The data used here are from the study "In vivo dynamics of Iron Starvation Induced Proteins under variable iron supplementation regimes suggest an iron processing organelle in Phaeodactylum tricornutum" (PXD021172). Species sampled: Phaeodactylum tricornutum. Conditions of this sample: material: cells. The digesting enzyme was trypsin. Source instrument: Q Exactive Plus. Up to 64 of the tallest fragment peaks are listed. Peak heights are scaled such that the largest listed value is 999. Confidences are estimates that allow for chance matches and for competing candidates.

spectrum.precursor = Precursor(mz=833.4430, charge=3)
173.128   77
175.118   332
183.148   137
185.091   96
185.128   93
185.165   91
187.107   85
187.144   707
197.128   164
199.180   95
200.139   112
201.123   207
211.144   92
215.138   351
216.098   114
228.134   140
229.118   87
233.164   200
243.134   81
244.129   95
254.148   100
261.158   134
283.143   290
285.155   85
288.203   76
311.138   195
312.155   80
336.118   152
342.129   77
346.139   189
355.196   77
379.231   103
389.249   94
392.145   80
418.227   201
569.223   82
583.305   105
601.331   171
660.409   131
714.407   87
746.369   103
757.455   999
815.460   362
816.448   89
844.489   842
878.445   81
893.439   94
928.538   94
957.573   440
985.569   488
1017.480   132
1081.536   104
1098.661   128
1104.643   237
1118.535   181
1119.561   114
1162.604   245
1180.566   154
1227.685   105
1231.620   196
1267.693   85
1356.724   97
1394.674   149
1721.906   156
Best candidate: TIYGDVKPEDIYFLSPSTALIR
P(correct): 99%
Elemental formula: C116H180N26O35
Monoisotopic mass: 2497.3104 Da
Bond coverage: 10 of 21
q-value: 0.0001
Observed mass: 2497.307 Da
Residues whose order the peaks leave open: T1-I2, Y3-K7, P8-D10, P16-L20
Fragment annotation: internal LS-CO at 173.128 | y1 at 175.118 | internal SP at 185.091 | internal AL at 185.128 | a2 at 187.144 | b2-H2O at 197.128 | internal LS at 201.123 | b2 at 215.138 | internal DI at 229.118 | internal FL-CO at 233.164 | internal FL at 261.158 | internal YF-CO at 283.143 | y2 at 288.203 | internal YF at 311.138 | internal YGD at 336.118 | internal PED at 342.129 | internal KPE at 355.196 | y7^2 at 379.231 | y7 at 757.455 | y8 at 844.489 | y9 at 957.573 | y10 at 1104.643 | b10 at 1118.535 | b21^2 at 1162.604 | b11 at 1231.620 | y11 at 1267.693 | b12 at 1394.674 | y15 at 1721.906